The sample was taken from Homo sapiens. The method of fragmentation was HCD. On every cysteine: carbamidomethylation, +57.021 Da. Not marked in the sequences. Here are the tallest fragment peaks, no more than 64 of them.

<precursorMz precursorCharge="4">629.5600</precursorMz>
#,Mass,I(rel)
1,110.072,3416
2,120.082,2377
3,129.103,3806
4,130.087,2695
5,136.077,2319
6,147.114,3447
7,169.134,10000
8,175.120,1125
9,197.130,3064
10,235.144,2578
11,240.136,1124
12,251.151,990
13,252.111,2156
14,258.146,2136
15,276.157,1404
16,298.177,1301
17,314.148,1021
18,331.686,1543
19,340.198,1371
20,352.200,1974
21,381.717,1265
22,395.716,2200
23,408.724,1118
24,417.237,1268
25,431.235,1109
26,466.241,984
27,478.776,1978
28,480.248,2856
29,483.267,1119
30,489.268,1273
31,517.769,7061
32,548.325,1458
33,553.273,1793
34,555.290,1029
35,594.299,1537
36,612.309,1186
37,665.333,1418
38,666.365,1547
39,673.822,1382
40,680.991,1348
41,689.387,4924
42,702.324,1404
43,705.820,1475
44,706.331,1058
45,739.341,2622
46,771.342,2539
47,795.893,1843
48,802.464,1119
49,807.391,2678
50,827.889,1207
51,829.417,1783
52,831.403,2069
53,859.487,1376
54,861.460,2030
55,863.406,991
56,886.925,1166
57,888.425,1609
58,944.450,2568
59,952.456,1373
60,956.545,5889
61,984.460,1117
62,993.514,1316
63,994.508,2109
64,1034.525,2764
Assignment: PVTLHNQALMNM(+15.99)DARPTEGFEK (90%); alternatively PVTLHNQALM(+15.99)NMDARPTEGFEK (10%)
Formula: C107H171N31O35S2 | Monoisotopic mass: 2514.1995 Da | Share of listed intensity explained: 66% | Bond coverage: 14 of 21 | Precursor neutral mass: 2514.211 Da | Order not shown by the fragments: P1-V2, N11-D13, A14-R15, P16-E18, G19-F20
Marked peaks for the first candidate:
| m/z | ion |
|---|---|
| 110.07 | imm. H |
| 120.08 | imm. F |
| 129.10 | y1-H2O |
| 130.09 | y1-NH3 |
| 147.11 | y1 |
| 169.13 | a2 |
| 197.13 | b2 |
| 251.15 | int(LH) |
| 252.11 | int(HN) |
| 258.15 | y2-H2O |
| 276.16 | y2 |
| 298.18 | b3 |
| 314.15 | int(NQA) |
| 331.69 | b6++ |
| 352.20 | int(TLH) |
| 395.72 | b7++ |
| 431.24 | b8++ |
| 466.24 | int(TLHN) |
| 478.78 | b9-H2O++ |
| 480.25 | y4 |
| 517.77 | y9++ |
| 548.33 | b5 |
| 673.82 | y12-CH4SO++ |
| 702.32 | y18+++ |
| 705.82 | y12++ |
| 739.34 | y13-CH4SO++ |
| 771.34 | y13++ |
| 807.39 | y7 |
| 827.89 | y14++ |
| 831.40 | y15-CH4SO++ |
| 861.46 | b8 |
| 863.41 | y15++ |
| 952.46 | y17-CH4SO++ |
| 956.55 | b9-H2O |
| 984.46 | y17++ |
| 1034.53 | y9 |